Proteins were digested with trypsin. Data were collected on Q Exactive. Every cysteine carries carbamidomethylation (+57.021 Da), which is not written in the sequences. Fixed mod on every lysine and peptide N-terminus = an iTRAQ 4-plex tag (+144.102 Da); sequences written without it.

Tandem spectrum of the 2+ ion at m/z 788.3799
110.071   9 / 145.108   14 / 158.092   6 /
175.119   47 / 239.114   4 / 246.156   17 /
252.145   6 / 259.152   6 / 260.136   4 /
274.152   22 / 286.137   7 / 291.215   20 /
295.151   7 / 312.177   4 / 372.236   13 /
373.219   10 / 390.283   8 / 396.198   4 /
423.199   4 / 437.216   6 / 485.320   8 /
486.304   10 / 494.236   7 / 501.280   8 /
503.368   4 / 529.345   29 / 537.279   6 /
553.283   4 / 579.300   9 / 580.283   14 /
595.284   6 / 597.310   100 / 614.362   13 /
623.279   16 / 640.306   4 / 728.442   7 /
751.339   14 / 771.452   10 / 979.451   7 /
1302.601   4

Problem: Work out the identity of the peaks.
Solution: 175.119 is y1 +R, 312.177 is y2 +H, 597.310 is y5 +PST, 1302.601 is y11, 274.152 is b1 +E, 437.216 is b2 +Y, 494.236 is b3 +G, 623.279 is b4 +E, 751.339 is b5 +Q, 979.451 is b7 +ID, 158.092 is y1-NH3, 295.151 is y2-NH3, 396.198 is y3-NH3, 579.300 is y5-H2O, 580.283 is y5-NH3, 246.156 is a1, 595.284 is a4, 239.114 is internal-TH, 423.199 is internal-PSTH, 110.071 is imm. H, 145.108 is intact tag

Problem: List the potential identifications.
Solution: EYGEQIDPSTHR
Certainty: 99%

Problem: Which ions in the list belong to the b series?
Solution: b1, b2, b3, b4, b5 and b7.